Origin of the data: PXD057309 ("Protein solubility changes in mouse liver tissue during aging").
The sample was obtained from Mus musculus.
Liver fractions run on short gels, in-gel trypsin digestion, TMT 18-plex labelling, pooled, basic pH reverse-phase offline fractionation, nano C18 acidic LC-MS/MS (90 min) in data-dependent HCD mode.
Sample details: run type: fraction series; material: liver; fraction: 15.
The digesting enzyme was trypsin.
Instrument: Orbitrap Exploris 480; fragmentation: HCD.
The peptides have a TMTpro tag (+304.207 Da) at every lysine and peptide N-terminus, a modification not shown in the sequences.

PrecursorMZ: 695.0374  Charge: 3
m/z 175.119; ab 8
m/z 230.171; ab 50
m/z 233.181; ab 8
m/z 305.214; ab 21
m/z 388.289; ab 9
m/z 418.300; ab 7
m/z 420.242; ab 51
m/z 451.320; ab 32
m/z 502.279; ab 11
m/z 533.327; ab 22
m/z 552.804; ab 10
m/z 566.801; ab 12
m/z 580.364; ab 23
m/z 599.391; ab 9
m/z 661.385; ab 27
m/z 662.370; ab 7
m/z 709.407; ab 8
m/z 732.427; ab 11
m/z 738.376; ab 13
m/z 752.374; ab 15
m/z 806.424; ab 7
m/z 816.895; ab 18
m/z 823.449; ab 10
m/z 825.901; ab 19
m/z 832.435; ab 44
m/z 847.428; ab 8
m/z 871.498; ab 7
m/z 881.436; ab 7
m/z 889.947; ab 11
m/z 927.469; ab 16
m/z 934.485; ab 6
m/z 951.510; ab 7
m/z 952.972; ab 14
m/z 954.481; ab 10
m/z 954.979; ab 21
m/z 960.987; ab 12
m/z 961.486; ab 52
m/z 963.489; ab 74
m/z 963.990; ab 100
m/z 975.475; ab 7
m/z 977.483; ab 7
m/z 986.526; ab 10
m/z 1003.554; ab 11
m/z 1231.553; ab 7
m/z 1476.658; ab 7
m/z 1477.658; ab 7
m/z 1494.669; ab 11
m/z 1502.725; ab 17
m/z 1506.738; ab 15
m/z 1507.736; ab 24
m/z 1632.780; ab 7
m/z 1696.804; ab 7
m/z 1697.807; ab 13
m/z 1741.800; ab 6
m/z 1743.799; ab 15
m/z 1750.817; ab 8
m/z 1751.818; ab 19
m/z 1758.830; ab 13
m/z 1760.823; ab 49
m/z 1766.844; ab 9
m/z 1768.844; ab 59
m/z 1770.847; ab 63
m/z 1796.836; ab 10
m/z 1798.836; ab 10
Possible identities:
1. DLQARDEQNEEK | 0.99
PTMs: only the fixed ones; Calculated mass: 2082.0839 Da; Backbone bonds with an ion: 10 of 11; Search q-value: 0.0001; Protein match: Myosin-11 (Myh11, O08638); Protein positions: 1579-1590; Organism: Mus musculus; Stretches of unproven order: R5-D6
Assigned peaks: 305.21 whole tag, 420.24 b1, 451.32 y1, 502.28 b6²⁺, 533.33 b2, 566.80 b7²⁺, 580.36 y2, 661.39 b3, 709.41 y3, 732.43 b4, 752.37 b10²⁺, 806.42 y4-NH3, 816.90 b11²⁺, 823.45 y4, 832.44 y11²⁺, 871.50 b5-NH3, 934.49 y5-NH3, 951.51 y5, 986.53 b6-NH3, 1003.55 b6, 1632.78 b11